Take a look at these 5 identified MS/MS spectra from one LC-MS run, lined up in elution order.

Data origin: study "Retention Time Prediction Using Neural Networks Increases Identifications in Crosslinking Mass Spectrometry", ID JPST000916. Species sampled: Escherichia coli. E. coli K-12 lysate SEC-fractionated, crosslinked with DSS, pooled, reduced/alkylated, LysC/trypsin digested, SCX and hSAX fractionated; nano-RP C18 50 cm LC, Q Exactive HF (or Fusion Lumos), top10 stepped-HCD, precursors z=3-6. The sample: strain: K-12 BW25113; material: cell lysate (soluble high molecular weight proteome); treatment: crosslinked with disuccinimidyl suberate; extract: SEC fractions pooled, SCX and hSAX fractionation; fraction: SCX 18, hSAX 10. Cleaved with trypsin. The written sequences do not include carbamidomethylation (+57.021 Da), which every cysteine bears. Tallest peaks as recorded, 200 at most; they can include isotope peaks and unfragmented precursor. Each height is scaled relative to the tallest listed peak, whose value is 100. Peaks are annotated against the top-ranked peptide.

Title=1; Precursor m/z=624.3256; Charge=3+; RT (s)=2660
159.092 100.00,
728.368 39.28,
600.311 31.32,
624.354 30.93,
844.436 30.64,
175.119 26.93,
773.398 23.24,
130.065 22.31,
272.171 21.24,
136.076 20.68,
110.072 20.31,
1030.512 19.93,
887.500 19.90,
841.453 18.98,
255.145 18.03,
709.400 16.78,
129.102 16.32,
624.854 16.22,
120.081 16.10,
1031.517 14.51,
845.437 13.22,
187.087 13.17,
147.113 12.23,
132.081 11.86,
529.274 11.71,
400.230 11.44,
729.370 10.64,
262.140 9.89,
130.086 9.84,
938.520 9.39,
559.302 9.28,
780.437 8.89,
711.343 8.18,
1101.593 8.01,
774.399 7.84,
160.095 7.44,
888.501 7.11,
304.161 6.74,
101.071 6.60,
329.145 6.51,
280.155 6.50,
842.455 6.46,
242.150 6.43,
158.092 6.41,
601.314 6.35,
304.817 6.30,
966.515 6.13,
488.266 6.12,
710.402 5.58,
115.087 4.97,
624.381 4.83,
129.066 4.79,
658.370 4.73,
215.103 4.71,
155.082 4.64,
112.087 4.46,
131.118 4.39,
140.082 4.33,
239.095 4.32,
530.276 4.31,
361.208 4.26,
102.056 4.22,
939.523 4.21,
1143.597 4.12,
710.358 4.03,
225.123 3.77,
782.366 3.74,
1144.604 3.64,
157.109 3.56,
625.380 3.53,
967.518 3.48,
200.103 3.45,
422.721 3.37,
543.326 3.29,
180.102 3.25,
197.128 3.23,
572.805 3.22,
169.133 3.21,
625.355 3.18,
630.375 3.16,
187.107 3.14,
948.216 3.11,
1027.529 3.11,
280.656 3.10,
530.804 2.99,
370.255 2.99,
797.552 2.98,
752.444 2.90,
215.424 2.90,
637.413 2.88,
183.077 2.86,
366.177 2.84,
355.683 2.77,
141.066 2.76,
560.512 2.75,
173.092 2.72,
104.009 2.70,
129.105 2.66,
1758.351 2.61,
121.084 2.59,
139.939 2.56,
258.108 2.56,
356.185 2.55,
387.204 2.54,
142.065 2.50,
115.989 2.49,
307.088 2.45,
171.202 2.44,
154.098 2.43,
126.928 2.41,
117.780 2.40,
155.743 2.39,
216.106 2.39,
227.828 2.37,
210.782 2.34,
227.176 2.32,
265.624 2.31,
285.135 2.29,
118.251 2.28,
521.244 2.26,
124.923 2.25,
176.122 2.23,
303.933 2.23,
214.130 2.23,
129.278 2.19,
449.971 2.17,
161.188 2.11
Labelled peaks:
101.071,imm. Q
102.056,imm. E
112.087,imm. R-NH3
157.109,y1-H2O
158.092,y1-NH3
159.092,imm. W
160.095,imm. W M+1
175.119,y1
176.122,y1 M+1
187.107,VD-CO internal
200.103,QA internal
215.103,VD internal
242.150,LQ internal
255.145,y2-NH3
258.108,EQ internal
272.171,y2
280.155,b5 2+
280.656,b5 2+ M+1
329.145,QAE internal
355.683,y6-H2O 2+
356.185,y6-H2O 2+ M+1
387.204,b7 2+
400.230,y3
422.721,b8 2+
488.266,b4
529.274,y4
530.276,y4 M+1
559.302,b5
600.311,y5
601.314,y5 M+1
630.375,a6
658.370,b6
709.400,b7-CH4SO
710.358,y6-H2O
710.402,b7-CH4SO M+1
711.343,y6-NH3
728.368,y6
729.370,y6 M+1
773.398,b7
774.399,b7 M+1
780.437,b8-CH4SO
841.453,y7
842.455,y7 M+1
844.436,b8
845.437,b8 M+1
966.515,b9-CH4SO
967.518,b9-CH4SO M+1
1027.529,y8
1030.512,b9
1031.517,b9 M+1
1143.597,b10
1144.604,b10 M+1
Top candidate: RAM[Oxidation]IAVDAWLQAEQPR
Match confidence: near certain
Modifications: oxidation on M3
Precursor neutral mass: 1869.955 Da

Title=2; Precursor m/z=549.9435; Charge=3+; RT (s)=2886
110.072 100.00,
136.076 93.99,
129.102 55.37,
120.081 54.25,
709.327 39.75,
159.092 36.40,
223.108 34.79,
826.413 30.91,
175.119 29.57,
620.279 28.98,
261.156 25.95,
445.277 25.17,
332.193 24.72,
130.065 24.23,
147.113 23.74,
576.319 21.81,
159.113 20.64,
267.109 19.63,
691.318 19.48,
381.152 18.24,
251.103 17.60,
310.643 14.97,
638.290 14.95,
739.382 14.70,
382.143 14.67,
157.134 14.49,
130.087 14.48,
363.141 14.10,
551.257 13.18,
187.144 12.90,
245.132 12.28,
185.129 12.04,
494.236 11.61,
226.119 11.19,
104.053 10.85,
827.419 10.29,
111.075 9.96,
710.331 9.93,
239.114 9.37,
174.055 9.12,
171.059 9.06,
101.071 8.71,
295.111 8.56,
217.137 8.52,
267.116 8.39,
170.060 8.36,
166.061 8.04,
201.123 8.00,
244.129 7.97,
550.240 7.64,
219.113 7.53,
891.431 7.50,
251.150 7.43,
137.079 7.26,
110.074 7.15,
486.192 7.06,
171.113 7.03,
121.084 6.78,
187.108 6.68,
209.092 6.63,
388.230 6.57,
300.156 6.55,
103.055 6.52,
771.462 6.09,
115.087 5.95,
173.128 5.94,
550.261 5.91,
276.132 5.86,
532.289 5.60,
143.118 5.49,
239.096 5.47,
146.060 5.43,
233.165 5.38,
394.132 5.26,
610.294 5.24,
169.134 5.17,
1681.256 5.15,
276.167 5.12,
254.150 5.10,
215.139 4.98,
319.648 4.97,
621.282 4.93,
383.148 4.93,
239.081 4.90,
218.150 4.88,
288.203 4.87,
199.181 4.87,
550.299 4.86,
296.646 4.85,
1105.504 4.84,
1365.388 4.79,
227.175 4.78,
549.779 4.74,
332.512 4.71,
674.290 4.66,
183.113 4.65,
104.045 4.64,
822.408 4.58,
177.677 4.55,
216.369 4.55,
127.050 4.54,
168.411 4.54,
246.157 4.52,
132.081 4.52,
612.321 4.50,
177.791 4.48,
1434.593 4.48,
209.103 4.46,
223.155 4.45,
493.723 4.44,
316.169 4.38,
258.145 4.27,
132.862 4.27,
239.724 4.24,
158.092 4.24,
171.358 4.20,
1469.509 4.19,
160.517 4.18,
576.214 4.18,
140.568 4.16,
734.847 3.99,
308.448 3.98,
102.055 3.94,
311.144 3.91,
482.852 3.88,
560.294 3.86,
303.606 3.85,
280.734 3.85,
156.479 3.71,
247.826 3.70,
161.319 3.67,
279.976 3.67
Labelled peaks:
102.055,imm. E
104.053,imm. M
110.072,imm. H
111.075,imm. H M+1
129.102,y1-H2O
130.087,y1-NH3
136.076,imm. Y
137.079,imm. Y M+1
143.118,LG-CO internal
147.113,y1
157.134,AL-CO internal
171.113,LG internal
173.128,LS-CO internal
183.113,LS-H2O internal
185.129,AL internal
201.123,LS internal
217.137,ML-CO internal
223.108,SY-CO internal
239.114,a2
244.129,y2-NH3
245.132,ML internal
251.103,SY internal
258.145,LGS internal
261.156,y2
267.109,b2
267.116,YM-CO internal
276.132,b5 2+
295.111,YM internal
310.643,b6-H2O 2+
311.144,b6-H2O 2+ M+1
316.169,MLA internal
319.648,b6 2+
332.193,y3
363.141,b3-H2O
381.152,b3
382.143,SYM internal
383.148,SYM internal M+1
445.277,y4
494.236,b4
576.319,y5
610.294,a6
620.279,b6-H2O
621.282,b6-H2O M+1
638.290,b6
691.318,b7-H2O
709.327,b7
710.331,b7 M+1
739.382,y6
822.408,b8
826.413,y7
827.419,y7 M+1
891.431,b9-H2O
Top candidate: HENLGSALSYMLANK
Match confidence: near certain
Modifications: none
Precursor neutral mass: 1646.809 Da

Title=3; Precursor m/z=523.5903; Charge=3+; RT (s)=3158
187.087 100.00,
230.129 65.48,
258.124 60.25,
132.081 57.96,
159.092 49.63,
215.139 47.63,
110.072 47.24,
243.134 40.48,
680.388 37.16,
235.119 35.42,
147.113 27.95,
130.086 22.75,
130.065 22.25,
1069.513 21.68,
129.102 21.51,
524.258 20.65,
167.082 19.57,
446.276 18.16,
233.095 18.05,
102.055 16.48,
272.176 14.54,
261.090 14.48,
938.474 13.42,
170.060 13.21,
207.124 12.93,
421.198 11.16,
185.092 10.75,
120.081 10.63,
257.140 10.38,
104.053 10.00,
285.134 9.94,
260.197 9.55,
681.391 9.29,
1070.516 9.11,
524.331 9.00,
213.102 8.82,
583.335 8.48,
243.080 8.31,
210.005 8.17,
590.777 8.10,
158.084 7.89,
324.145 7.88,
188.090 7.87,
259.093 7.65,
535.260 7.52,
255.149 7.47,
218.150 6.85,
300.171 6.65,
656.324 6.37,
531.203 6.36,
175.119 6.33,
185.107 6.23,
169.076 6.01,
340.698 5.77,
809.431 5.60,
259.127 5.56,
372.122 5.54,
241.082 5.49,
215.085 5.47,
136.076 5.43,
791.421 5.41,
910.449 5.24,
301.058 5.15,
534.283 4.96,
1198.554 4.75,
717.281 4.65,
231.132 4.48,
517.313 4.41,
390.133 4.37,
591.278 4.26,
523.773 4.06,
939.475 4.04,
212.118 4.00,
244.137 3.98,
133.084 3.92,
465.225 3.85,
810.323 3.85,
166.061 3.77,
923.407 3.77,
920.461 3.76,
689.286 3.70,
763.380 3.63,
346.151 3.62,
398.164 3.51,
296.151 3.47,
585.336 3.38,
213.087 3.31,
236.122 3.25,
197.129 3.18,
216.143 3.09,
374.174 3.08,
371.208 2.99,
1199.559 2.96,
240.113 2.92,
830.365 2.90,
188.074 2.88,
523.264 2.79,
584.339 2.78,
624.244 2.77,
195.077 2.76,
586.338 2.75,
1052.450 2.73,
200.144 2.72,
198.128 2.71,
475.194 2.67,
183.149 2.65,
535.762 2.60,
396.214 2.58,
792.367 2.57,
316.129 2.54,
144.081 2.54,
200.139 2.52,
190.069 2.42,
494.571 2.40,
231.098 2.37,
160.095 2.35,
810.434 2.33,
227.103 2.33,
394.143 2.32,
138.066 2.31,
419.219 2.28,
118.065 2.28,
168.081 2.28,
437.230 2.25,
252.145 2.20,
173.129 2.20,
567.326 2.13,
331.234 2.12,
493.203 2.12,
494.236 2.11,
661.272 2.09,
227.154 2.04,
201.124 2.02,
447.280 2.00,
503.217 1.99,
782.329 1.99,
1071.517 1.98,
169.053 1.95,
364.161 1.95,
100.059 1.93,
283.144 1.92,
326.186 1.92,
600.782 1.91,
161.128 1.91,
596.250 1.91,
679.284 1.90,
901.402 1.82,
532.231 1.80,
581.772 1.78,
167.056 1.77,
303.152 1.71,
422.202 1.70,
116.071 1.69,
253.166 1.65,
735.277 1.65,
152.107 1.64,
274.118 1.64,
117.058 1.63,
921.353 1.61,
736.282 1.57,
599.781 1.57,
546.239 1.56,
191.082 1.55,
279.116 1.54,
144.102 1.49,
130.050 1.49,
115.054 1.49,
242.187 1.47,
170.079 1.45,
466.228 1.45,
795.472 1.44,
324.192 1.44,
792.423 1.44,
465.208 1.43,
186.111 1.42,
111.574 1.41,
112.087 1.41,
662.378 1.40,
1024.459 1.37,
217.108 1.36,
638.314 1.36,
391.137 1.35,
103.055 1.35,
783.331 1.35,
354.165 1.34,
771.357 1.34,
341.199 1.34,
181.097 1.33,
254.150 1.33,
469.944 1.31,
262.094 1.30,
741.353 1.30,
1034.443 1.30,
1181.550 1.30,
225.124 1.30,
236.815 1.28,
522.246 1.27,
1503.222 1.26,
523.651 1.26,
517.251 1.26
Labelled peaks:
102.055,imm. E
104.053,imm. M
110.072,imm. H
129.102,y1-H2O
130.086,y1-NH3
147.113,y1
159.092,imm. W
160.095,imm. W M+1
230.129,a2
231.132,a2 M+1
240.113,b2-H2O
242.187,y2-H2O
258.124,b2
259.127,b2 M+1
260.197,y2
340.698,y5 2+
341.199,y5 2+ M+1
346.151,EPH-H2O internal
364.161,EPH internal
371.208,b3
372.122,EME-H2O internal
374.174,LEM internal
390.133,EME internal
391.137,EME internal M+1
396.214,y6-H2O 2+
421.198,PHW internal
422.202,PHW internal M+1
437.230,HWL internal
446.276,y3
447.280,y3 M+1
493.203,EEPH internal
503.217,LEME internal
534.283,PHWL internal
535.260,y8 2+
535.762,y8 2+ M+1
583.335,y4
584.339,y4 M+1
590.777,y9-H2O 2+
591.278,y9-H2O 2+ M+1
599.781,y9 2+
656.324,y10 2+
680.388,y5
681.391,y5 M+1
791.421,y6-H2O
792.423,y6-H2O M+1
809.431,y6
810.434,y6 M+1
920.461,y7-H2O
938.474,y7
939.475,y7 M+1
1069.513,y8
1070.516,y8 M+1
1071.517,y8 M+2
1198.554,y9
1199.559,y9 M+1
Top candidate: AWLEMEEPHWLK
Match confidence: near certain
Modifications: none
Precursor neutral mass: 1567.749 Da

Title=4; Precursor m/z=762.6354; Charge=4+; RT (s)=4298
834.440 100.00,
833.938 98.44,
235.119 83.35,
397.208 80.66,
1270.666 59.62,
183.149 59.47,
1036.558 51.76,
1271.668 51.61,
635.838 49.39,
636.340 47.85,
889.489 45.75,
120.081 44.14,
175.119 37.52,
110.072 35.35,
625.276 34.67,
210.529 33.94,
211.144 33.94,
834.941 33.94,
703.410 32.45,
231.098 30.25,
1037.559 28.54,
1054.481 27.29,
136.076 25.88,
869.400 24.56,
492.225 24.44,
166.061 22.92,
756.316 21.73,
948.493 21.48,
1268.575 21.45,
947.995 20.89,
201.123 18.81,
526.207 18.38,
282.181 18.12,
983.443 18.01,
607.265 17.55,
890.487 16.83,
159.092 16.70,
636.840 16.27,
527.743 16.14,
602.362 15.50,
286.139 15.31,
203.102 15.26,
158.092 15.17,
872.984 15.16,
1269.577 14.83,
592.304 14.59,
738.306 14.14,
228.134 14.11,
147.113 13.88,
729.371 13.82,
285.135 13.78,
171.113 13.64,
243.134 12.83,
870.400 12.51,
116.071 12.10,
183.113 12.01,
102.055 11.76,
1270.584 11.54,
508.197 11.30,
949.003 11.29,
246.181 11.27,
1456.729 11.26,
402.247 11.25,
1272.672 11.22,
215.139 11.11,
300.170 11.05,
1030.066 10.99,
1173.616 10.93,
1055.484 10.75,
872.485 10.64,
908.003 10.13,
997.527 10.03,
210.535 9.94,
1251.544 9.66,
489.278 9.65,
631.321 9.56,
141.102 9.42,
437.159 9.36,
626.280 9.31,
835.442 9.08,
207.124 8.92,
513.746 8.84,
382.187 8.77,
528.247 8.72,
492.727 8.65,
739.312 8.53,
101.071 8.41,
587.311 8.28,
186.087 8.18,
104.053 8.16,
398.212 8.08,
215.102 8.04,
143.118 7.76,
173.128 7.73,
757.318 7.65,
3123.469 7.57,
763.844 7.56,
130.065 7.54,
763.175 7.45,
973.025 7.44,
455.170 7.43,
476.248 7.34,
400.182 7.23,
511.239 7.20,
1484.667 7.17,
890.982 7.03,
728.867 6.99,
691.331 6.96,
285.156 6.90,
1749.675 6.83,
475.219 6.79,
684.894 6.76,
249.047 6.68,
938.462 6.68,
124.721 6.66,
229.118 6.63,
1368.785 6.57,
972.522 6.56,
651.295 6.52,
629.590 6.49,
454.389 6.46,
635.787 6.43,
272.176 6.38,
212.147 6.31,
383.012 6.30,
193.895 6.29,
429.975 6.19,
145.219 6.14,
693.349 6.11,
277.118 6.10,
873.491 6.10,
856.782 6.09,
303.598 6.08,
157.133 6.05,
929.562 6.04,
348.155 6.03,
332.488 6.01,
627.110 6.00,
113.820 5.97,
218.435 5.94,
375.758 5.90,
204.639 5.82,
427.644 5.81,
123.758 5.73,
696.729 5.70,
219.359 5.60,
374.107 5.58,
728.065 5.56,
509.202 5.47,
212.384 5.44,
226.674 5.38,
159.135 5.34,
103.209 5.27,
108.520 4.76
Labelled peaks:
102.055,a1
104.053,imm. M
110.072,imm. H
120.081,imm. F
143.118,AV-CO internal
158.092,y1-NH3
159.092,imm. W
171.113,AV internal
173.128,LS-CO internal
175.119,y1
183.113,LS-H2O internal
183.149,IP-CO internal
186.087,NA internal
201.123,LS internal
207.124,PH-CO internal
211.144,IP internal
212.147,IP internal M+1
215.102,VD internal
215.139,TL internal
228.134,LN internal
229.118,DI internal
235.119,PH internal
282.181,PLA internal
285.135,HF internal
285.156,NAV internal
286.139,AVD internal
382.187,PHF internal
397.208,PLAD internal
398.212,PLAD internal M+1
400.182,NAVD internal
402.247,y4
437.159,b4-H2O
455.170,b4
489.278,y5
492.225,b9 2+
492.727,b9 2+ M+1
508.197,b5-H2O
509.202,b5-H2O M+1
526.207,b5
527.743,b10 2+
528.247,b10 2+ M+1
587.311,y10 2+
602.362,y6
607.265,b6-H2O
625.276,b6
626.280,b6 M+1
631.321,PLADPH internal
635.838,y11 2+
636.340,y11 2+ M+1
636.840,y11 2+ M+2
691.331,b13 2+
693.349,y12 2+
703.410,y7
728.867,y13 2+
738.306,b7-H2O
739.312,b7-H2O M+1
756.316,b7
757.318,b7 M+1
833.938,y15 2+
834.440,y15 2+ M+1
834.941,y15 2+ M+2
835.442,y15 2+ M+3
869.400,b8
870.400,b8 M+1
889.489,y8
890.487,y8 M+1
947.995,y17 2+
948.493,y17 2+ M+1
949.003,y17 2+ M+2
983.443,b9
997.527,y18 2+
1036.558,y9
1037.559,y9 M+1
1054.481,b10
1055.484,b10 M+1
1173.616,y10
1251.544,b12-NH3
1268.575,b12
1269.577,b12 M+1
1270.584,b12 M+2
1270.666,y11
1271.668,y11 M+1
1272.672,y11 M+2
1456.729,y13
Top candidate: EMGHAVMLNAVDIPLADPHFWTLSGAVR
Match confidence: near certain
Modifications: none
Precursor neutral mass: 3046.512 Da

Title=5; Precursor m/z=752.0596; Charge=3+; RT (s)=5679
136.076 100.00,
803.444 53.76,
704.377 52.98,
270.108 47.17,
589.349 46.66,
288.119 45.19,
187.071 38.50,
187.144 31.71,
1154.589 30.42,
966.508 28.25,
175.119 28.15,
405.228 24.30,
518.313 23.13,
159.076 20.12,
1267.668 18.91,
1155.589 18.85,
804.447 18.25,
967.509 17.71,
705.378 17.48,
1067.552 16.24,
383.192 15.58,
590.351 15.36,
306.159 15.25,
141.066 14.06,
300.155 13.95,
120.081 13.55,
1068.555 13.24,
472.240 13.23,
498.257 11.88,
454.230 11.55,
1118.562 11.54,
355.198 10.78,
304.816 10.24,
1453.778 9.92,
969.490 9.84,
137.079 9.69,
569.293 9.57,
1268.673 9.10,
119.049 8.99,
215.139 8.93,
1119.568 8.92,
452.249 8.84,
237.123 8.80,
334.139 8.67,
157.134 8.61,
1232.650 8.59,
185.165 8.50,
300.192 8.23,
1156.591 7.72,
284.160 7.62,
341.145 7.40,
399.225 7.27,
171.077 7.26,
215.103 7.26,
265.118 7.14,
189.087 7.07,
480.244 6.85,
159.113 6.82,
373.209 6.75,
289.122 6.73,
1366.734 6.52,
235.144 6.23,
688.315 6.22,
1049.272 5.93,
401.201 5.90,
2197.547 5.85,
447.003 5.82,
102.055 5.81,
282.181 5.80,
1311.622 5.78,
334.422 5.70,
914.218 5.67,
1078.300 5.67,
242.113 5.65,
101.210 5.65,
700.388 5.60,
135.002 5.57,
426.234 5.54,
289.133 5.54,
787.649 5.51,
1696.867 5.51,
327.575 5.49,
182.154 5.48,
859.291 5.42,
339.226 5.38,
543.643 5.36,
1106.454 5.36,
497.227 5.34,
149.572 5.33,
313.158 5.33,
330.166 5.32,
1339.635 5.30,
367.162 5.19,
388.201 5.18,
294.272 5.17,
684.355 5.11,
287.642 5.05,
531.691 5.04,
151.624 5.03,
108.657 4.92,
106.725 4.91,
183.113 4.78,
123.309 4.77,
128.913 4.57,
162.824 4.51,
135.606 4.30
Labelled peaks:
102.055,imm. E
136.076,imm. Y
137.079,imm. Y M+1
159.076,a2
171.077,ST-H2O internal
175.119,y1
187.071,b2
187.144,TL-CO internal
189.087,ST internal
215.103,VD internal
215.139,TL internal
237.123,TY-CO internal
265.118,TY internal
270.108,b3-H2O
282.181,ISV-H2O internal
288.119,b3
289.122,b3 M+1
289.133,y2-NH3
300.155,LAD internal
300.192,ISV internal
306.159,y2
330.166,DTI internal
373.209,a4
383.192,b4-H2O
388.201,y3-NH3
399.225,VDAI internal
401.201,b4
405.228,y3
454.230,b5-H2O
472.240,b5
518.313,y4
589.349,y5
590.351,y5 M+1
688.315,b7
704.377,y6
705.378,y6 M+1
803.444,y7
804.447,y7 M+1
966.508,y8
967.509,y8 M+1
969.490,b10-H2O
1067.552,y9
1068.555,y9 M+1
1154.589,y10
1155.589,y10 M+1
1156.591,y10 M+2
1267.668,y11
1268.673,y11 M+1
1366.734,y12
1453.778,y13
Top candidate: GETLADTISVISTYVDAIVMR
Match confidence: near certain
Modifications: none
Precursor neutral mass: 2253.157 Da